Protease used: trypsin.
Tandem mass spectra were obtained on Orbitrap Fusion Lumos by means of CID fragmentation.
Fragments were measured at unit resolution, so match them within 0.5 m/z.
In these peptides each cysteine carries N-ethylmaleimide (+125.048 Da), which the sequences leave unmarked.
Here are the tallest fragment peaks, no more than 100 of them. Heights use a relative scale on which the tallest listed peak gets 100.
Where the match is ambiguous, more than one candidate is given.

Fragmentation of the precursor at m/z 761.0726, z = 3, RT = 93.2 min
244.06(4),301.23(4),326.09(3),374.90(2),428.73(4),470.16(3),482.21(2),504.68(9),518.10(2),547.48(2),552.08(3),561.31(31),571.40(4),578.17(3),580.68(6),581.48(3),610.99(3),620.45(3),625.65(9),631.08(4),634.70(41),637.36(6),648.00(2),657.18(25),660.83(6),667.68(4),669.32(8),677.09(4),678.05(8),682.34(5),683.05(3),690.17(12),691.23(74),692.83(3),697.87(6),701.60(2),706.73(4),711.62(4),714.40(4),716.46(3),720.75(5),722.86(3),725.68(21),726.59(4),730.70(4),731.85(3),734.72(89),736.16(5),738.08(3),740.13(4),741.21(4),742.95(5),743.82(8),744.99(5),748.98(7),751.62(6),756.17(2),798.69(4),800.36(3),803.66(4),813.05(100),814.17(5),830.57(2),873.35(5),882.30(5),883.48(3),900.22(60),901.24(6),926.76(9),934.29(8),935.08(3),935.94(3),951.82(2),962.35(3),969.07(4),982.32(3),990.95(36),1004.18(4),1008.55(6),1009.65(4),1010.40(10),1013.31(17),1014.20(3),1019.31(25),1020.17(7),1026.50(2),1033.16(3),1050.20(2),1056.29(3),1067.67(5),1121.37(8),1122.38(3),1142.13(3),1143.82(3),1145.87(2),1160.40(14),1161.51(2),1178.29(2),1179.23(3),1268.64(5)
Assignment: LRPVESPTAGIFLSGVCQGPK [99%]
Modified residues: only the fixed ones
Molecular formula: C102H165N27O30S
Theoretical neutral mass: 2280.1936 Da
Backbone bonds with an ion: 10 of 20
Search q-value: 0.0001
Measured neutral mass: 2280.196 Da
Residues whose order the peaks leave open: L1-G10, P20-K21
Fragment annotation: 244.06 y2, 657.18 y5, 756.17 y6, 900.22 y8, 1013.31 y9, 1160.40 y10, 580.68 y10++, 504.68 b10++, 1121.37 b11, 561.31 b11++, 634.70 b12++, 691.23 b13++, 734.72 b14++, 813.05 b16++, 926.76 b17++, 990.95 b18++, 1019.31 b19++, 578.17 b5-NH3, 934.29 b9-NH3, 625.65 b12-H2O++, 725.68 b14-H2O++, 1010.40 b19-H2O++, 901.24 y8 M+1, 1014.20 y9 M+1, 1122.38 b11 M+1, 1161.51 y10 M+1